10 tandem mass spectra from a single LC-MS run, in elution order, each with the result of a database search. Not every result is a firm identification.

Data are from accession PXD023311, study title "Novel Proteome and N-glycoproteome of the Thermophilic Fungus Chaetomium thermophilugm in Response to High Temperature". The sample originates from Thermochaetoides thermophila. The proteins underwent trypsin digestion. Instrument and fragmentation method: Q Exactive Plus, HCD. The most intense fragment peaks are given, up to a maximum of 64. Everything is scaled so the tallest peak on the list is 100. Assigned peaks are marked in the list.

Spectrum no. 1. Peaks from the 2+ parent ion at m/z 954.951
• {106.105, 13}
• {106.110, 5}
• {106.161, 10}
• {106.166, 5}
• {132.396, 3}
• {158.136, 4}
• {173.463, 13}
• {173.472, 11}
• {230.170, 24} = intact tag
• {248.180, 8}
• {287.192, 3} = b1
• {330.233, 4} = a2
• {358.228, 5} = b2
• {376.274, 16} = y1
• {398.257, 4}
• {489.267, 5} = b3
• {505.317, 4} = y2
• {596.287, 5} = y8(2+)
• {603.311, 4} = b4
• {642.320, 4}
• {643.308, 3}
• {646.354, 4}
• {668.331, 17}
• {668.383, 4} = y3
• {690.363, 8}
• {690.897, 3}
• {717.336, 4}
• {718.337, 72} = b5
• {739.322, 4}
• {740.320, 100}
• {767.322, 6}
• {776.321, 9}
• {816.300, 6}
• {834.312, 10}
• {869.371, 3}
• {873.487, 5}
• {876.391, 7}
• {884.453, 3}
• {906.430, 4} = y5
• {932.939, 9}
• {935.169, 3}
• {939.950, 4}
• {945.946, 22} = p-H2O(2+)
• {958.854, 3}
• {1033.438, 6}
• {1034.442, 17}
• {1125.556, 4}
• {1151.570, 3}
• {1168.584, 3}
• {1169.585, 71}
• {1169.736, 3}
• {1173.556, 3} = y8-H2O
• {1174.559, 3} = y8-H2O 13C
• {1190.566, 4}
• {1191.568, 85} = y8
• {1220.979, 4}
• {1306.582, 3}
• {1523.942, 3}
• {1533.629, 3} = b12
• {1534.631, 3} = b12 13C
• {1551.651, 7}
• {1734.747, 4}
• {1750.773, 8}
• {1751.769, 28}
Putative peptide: [TMT6plex]-GAMNDPSTSEYEK[TMT6plex] + a sodium ion in place of a proton (+21.982 Da) (site open)
Est. probability: 0.90
Could also be: n/a

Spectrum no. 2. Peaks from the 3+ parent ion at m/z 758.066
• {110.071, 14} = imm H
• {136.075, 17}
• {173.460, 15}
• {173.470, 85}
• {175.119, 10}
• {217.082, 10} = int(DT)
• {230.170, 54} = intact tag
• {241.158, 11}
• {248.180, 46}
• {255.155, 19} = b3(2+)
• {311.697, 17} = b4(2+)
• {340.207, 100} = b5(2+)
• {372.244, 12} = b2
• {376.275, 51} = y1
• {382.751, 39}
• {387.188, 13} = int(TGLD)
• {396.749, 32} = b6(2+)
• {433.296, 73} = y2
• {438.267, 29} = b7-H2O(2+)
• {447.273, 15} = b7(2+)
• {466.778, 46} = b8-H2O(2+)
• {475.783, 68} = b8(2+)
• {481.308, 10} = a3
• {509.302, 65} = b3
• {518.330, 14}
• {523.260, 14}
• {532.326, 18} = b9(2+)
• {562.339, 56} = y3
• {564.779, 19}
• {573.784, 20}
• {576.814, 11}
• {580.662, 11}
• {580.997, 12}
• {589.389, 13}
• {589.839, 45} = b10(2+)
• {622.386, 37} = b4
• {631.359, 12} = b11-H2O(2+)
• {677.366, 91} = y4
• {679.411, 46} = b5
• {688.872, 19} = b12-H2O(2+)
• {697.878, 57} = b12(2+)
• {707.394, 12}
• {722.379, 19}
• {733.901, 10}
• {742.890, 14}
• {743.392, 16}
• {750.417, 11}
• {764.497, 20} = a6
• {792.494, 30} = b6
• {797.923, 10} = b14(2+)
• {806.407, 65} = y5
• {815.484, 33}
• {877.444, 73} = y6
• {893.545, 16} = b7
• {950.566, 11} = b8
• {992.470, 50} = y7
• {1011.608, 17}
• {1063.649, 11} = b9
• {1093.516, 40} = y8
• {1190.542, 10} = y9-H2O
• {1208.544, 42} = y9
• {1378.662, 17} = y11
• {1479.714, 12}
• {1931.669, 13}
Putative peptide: [TMT6plex]-AAHLGITGLDTDAEDEGK[TMT6plex] via the M+1 peak
Est. probability: 0.99
Could also be: n/a

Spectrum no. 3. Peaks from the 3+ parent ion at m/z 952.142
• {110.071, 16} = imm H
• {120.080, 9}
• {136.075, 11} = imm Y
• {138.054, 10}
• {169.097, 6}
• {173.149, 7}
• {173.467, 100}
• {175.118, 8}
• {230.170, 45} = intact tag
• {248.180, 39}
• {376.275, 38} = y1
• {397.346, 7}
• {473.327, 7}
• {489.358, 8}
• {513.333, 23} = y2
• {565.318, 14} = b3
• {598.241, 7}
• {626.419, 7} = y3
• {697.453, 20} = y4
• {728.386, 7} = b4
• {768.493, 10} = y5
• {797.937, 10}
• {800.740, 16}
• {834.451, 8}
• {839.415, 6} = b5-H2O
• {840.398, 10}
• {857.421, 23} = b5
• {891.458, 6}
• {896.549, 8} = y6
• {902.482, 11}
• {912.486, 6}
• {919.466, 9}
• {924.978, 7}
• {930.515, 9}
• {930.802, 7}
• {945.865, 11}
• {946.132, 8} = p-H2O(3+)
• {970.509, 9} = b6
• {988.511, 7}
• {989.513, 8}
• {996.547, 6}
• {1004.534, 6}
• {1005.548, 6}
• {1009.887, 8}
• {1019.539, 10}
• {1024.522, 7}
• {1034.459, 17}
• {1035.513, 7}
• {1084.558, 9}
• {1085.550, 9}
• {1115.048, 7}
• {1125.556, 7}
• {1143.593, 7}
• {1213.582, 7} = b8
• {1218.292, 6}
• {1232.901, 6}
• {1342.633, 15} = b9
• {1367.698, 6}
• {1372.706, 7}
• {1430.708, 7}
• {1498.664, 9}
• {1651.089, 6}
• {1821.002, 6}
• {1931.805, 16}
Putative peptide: [TMT6plex]-YTAYELN[Deamidated]QESDGDEIQAALHK[TMT6plex]
Est. probability: 0.55
Could also be: [TMT6plex]-YTAYELNQ[Deamidated]ESDGDEIQAALHK[TMT6plex] - 0.40
Localization is not certain.

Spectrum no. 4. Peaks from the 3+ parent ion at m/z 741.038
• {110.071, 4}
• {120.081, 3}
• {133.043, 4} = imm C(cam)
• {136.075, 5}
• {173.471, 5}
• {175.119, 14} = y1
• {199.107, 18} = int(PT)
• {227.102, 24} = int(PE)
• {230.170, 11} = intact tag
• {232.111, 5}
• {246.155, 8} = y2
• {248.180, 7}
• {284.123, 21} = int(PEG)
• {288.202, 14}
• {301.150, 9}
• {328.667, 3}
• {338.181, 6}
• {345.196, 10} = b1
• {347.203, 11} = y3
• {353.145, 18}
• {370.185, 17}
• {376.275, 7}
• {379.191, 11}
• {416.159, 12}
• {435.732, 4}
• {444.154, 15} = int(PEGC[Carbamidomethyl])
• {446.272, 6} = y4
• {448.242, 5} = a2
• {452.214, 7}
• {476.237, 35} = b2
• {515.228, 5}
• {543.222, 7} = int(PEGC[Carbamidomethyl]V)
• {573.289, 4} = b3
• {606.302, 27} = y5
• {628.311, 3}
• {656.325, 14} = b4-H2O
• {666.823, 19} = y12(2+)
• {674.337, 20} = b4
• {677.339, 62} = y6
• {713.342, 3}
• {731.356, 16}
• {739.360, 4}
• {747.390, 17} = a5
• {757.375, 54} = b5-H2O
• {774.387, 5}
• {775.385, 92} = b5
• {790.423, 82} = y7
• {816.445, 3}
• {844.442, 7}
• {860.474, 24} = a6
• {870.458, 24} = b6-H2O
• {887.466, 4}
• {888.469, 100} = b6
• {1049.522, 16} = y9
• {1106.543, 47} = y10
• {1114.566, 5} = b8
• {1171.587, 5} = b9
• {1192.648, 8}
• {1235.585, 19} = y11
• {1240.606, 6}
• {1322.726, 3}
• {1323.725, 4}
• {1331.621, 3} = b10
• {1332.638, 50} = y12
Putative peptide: [TMT6plex]-DMPTTLPEGC[Carbamidomethyl]VLAC[Carbamidomethyl]VTAR via the M+1 peak
Est. probability: 0.99
Could also be: n/a

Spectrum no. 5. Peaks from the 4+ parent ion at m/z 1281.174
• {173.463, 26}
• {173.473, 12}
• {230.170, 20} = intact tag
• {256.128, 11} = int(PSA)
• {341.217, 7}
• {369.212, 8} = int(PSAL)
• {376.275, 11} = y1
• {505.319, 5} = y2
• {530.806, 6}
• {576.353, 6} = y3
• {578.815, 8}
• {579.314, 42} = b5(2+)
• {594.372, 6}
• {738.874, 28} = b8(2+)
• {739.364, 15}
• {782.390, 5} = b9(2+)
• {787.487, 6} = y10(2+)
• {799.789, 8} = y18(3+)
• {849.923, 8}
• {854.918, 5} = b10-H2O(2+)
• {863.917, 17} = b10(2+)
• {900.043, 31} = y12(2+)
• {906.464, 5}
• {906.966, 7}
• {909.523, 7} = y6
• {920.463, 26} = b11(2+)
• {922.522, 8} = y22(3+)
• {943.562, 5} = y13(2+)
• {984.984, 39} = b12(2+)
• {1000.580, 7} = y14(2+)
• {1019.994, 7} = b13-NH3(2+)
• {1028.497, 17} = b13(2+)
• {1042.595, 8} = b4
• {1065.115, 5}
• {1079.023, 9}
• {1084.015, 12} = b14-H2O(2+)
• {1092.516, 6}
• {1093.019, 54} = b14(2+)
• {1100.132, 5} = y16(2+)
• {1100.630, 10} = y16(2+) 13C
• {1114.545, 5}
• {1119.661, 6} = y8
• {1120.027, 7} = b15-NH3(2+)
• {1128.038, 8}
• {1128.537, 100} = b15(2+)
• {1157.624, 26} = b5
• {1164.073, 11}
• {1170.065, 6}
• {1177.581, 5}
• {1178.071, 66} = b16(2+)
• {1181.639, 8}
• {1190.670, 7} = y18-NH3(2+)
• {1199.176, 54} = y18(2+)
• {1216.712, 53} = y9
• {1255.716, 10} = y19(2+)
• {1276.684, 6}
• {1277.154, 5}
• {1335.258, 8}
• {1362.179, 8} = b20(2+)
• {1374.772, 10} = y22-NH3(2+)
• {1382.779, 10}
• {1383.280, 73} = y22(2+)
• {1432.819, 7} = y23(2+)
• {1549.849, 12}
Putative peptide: [TMT6plex]-YEYK[TMT6plex]N[Deamidated]GFDSYIESEAVPSALPTAQNSPQK[TMT6plex]PPLGLYAEK[TMT6plex] via the M+2 peak
Est. probability: 0.90
Could also be: n/a

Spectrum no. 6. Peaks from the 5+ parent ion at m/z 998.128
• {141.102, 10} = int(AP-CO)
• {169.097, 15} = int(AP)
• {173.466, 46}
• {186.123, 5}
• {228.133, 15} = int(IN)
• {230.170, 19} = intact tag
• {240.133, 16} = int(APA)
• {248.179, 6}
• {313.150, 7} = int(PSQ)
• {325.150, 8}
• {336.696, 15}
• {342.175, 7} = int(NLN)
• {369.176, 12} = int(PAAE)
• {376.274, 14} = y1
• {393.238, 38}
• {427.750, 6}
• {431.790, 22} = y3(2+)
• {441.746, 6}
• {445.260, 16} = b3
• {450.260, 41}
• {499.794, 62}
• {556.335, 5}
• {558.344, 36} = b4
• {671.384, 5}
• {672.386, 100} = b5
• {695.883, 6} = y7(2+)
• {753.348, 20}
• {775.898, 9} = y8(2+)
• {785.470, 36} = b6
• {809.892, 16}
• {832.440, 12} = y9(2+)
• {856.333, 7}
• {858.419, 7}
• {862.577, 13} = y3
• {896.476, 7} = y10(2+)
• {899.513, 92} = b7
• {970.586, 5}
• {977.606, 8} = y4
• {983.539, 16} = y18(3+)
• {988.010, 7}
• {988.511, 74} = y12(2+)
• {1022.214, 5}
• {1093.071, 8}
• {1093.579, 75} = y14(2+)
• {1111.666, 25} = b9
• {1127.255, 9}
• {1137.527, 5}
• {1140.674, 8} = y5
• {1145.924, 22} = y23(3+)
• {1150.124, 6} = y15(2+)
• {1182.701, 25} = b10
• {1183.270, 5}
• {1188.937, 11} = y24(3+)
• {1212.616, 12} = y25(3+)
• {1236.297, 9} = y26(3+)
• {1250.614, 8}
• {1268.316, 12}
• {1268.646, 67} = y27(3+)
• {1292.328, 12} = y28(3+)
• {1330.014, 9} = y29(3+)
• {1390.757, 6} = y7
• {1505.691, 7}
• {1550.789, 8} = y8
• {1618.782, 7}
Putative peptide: [TMT6plex]-SAGINLNVIAPAAEGGEEDYK[TMT6plex]EIPLPSQIC[Carbamidomethyl]SYYDK[TMT6plex]EK[TMT6plex] via the M+1 peak
Est. probability: 0.99
Could also be: n/a

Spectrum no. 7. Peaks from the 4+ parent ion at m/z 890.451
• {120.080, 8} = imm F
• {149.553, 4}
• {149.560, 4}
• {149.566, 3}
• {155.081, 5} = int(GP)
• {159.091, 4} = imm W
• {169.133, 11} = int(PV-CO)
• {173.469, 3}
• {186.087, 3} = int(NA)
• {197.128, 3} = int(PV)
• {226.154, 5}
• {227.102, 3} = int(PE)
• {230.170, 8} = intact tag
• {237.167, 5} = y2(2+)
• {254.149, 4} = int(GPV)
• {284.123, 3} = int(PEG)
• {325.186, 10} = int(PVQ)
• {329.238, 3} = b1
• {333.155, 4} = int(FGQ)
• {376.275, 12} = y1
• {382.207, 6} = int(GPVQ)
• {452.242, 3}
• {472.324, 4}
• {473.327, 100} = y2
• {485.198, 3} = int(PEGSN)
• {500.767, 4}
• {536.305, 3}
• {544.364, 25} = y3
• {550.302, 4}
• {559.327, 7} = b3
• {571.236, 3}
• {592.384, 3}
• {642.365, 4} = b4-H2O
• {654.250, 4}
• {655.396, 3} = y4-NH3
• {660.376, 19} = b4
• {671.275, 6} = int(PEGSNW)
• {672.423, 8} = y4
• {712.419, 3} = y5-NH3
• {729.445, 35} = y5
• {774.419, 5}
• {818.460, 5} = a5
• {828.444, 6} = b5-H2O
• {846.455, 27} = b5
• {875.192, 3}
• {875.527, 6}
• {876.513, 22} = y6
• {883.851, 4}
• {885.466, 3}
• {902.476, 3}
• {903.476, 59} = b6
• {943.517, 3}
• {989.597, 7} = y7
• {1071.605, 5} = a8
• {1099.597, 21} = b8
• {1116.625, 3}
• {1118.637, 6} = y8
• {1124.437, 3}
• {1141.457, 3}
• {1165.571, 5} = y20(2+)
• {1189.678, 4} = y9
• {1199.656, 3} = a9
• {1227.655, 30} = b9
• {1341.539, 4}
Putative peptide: [TMT6plex]-VTETWGPVQPEGSNWGNNNAAELFGQAPK[TMT6plex] via the M+2 peak
Est. probability: 0.95
Could also be: n/a

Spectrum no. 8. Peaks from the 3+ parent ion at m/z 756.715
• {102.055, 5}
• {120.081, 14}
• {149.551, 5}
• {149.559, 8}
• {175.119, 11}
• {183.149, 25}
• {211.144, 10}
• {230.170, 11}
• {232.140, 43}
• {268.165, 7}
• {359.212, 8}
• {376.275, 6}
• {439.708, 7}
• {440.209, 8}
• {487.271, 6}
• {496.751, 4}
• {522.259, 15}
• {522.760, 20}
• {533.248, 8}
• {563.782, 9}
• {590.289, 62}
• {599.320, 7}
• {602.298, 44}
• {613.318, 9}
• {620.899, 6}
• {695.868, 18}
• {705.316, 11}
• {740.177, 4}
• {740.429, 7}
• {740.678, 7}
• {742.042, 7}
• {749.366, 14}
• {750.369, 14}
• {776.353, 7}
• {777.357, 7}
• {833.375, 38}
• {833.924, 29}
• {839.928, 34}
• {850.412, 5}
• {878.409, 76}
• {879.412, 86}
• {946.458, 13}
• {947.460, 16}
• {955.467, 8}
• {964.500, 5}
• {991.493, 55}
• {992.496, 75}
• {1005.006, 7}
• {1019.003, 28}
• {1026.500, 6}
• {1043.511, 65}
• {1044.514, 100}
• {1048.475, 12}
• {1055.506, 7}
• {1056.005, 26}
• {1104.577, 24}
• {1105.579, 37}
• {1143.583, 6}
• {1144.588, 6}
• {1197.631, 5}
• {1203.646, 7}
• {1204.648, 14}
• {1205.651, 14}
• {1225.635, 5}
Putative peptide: unknown

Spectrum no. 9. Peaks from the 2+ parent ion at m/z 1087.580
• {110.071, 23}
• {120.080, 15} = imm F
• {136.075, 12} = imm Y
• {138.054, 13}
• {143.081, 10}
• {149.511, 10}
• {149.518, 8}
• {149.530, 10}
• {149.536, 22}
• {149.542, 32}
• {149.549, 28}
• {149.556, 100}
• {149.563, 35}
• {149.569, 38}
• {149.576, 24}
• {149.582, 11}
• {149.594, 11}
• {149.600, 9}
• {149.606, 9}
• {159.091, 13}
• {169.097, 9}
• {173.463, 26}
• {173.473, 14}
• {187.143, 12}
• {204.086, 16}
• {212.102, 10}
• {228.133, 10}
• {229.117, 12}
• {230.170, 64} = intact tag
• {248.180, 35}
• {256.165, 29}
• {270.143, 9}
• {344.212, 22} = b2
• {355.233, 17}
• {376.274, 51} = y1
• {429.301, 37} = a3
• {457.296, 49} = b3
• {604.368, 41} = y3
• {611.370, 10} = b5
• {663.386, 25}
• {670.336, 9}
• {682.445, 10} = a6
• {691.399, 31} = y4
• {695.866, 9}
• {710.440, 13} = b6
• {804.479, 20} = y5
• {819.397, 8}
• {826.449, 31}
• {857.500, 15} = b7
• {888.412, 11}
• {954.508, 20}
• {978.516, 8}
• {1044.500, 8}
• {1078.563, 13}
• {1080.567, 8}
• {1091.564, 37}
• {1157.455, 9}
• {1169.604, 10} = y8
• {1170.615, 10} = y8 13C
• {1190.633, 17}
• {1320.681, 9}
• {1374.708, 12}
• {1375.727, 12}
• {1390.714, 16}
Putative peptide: [TMT6plex]-GGIPGVFFSYDISPMK[TMT6plex] via the M+1 peak
Est. probability: 0.90
Could also be: n/a

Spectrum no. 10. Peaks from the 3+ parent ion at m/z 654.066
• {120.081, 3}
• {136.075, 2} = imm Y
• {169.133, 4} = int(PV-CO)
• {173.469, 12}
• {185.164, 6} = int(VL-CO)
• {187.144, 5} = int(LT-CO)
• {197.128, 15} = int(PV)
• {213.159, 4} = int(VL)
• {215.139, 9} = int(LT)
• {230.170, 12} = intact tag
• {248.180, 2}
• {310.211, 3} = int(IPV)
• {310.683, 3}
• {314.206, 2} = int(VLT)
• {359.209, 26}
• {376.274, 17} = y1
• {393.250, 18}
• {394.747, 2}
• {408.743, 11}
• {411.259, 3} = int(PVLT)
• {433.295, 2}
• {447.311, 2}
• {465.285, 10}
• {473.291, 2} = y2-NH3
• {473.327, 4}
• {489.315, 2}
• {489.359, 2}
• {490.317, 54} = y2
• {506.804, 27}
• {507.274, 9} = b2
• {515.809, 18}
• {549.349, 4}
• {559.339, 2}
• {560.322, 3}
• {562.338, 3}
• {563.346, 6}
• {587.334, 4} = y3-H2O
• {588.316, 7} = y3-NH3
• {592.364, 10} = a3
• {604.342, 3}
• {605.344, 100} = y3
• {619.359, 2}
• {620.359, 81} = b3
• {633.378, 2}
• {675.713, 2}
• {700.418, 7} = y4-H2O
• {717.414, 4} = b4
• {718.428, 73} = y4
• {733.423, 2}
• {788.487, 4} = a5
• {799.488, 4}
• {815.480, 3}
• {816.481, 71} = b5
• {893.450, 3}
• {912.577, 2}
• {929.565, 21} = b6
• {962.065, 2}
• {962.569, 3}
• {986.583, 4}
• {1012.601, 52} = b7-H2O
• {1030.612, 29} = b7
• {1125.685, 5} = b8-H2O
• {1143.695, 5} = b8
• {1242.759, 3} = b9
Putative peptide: [TMT6plex]-YNIPVLTIVLN[Deamidated]NK[TMT6plex]
Est. probability: 0.90
Could also be: n/a